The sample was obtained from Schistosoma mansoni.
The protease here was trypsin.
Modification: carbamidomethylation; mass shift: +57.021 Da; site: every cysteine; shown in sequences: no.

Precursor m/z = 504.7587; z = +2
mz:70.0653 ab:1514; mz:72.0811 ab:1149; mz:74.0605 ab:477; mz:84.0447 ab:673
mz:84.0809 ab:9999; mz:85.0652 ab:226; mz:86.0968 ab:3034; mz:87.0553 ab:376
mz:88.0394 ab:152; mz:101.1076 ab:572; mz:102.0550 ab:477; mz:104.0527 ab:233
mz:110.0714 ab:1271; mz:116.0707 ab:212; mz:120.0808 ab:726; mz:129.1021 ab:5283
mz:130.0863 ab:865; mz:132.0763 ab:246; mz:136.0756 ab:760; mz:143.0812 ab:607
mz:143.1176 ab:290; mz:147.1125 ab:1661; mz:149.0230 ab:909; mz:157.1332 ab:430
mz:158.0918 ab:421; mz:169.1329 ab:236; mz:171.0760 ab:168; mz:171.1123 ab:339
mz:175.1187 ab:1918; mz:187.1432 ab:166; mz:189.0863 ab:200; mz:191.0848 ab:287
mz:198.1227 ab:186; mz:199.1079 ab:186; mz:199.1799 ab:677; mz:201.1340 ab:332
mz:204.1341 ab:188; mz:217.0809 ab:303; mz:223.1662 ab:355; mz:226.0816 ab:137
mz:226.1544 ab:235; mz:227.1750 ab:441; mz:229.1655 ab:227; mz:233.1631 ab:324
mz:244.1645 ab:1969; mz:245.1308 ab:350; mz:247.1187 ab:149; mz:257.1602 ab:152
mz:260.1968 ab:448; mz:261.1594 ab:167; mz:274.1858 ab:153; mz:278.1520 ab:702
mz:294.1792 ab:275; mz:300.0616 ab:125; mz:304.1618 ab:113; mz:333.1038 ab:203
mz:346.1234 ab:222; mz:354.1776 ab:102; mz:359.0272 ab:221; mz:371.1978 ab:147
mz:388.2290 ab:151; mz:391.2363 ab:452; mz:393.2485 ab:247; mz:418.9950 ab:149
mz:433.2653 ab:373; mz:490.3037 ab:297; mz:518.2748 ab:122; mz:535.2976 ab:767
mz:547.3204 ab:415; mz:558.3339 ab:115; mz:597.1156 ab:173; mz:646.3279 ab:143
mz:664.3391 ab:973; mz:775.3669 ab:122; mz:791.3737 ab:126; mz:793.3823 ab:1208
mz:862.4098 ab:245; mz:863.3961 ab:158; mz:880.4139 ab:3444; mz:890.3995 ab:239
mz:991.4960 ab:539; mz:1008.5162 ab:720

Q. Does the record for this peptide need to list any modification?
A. None.

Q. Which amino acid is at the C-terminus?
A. Arginine (R)

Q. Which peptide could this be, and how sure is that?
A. KSEEFNVR [0.99]

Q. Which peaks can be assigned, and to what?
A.
175.1187 y1
274.1858 y2
388.2290 y3
535.2976 y4
664.3391 y5
793.3823 y6
880.4139 y7
158.0918 y1-17
257.1602 y2-17
518.2748 y4-17
646.3279 y5-18
775.3669 y6-18
862.4098 y7-18
198.1227 b2-18
199.1079 b2-17
101.1076 a1
346.1234 internal SEE
72.0811 immonium V
84.0447 immonium E-18
84.0809 immonium K-17
87.0553 immonium N
102.0550 immonium E
120.0808 immonium F

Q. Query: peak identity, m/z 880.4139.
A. m/z 880.4139 represents y7, namely the last 7 residues (SEEFNVR), charge 1+.

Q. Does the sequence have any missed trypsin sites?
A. Total missed: 1 (after K1).

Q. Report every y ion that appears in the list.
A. y1, y2, y3, y4, y5, y6 and y7.

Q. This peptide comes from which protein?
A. Choline transporter-like protein (A0A5K4F551), residues 123 to 130.